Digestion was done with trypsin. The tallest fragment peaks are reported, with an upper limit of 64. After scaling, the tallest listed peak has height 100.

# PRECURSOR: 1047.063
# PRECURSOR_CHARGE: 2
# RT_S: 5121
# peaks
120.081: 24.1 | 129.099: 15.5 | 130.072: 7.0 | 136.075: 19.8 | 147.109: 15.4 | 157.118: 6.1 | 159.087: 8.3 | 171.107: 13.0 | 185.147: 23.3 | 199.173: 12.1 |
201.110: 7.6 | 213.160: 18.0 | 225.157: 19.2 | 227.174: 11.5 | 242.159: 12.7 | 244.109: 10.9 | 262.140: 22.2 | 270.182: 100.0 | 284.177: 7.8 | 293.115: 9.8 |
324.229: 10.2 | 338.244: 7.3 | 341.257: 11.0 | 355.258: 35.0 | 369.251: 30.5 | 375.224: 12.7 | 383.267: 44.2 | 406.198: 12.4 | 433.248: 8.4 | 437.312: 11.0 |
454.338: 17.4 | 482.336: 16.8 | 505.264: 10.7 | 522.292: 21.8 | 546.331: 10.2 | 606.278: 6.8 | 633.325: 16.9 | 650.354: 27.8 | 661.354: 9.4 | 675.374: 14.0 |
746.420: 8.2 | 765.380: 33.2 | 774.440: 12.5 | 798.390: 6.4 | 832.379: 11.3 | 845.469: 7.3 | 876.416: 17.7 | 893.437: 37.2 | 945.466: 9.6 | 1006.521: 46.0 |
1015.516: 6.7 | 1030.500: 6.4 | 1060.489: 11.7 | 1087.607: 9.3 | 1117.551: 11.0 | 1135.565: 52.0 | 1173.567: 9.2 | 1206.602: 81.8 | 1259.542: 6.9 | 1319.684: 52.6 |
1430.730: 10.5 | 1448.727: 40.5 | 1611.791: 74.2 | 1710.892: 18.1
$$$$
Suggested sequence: LGVLVYELAELQDQFIDK [99%]
Modified residues: none
Share of listed intensity explained: 69%
Bonds covered: 14 of 17
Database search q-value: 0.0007
Neutral mass: 2092.111 Da
What each peak is: 120.081 = imm F | 136.075 = imm Y | 213.160 = internal-VL | 262.140 = y2 | 270.182 = b3 | 293.115 = internal-YE | 369.251 = internal-GVLV | 375.224 = y3 | 383.267 = b4 | 406.198 = internal-YEL | 454.338 = a5 | 482.336 = b5 | 505.264 = y4-NH3 | 522.292 = y4 | 633.325 = y5-NH3 | 650.354 = y5 | 765.380 = y6 | 774.440 = b7 | 876.416 = y7-NH3 | 893.437 = y7 | 1006.521 = y8 | 1087.607 = b10 | 1117.551 = y9-H2O | 1135.565 = y9 | 1206.602 = y10 | 1319.684 = y11 | 1430.730 = y12-H2O | 1448.727 = y12 | 1611.791 = y13